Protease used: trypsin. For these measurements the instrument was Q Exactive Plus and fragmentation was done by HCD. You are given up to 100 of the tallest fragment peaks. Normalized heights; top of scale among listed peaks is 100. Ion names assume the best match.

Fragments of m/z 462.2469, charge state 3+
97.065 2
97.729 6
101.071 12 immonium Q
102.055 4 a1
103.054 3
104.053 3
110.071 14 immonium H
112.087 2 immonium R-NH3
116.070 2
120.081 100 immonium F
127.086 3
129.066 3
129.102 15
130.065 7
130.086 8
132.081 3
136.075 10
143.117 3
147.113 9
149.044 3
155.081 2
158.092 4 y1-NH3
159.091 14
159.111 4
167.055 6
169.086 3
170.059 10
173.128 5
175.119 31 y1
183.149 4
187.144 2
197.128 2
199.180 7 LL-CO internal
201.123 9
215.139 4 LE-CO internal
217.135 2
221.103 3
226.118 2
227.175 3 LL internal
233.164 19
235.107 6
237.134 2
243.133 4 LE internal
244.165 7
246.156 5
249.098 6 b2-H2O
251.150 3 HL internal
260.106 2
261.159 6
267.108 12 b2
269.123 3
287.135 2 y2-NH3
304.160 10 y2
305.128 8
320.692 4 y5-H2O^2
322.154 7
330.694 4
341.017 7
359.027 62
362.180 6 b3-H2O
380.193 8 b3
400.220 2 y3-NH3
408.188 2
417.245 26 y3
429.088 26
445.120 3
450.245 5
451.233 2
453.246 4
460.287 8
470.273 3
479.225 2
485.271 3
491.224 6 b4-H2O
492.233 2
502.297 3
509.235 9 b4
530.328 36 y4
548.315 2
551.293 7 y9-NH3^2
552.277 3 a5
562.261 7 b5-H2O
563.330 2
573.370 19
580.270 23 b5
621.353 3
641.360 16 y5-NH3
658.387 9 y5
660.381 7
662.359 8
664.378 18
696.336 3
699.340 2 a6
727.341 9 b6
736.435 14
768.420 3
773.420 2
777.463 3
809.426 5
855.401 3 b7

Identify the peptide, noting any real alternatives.
EHLEAFQLLER - very strong

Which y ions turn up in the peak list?
y1, y2, y3, y4 and y5.

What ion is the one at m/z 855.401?
m/z 855.401 is assigned as b7, that is, the first 7 residues (EHLEAFQ), charge 1+.

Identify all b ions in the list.
b2, b3, b4, b5, b6 and b7.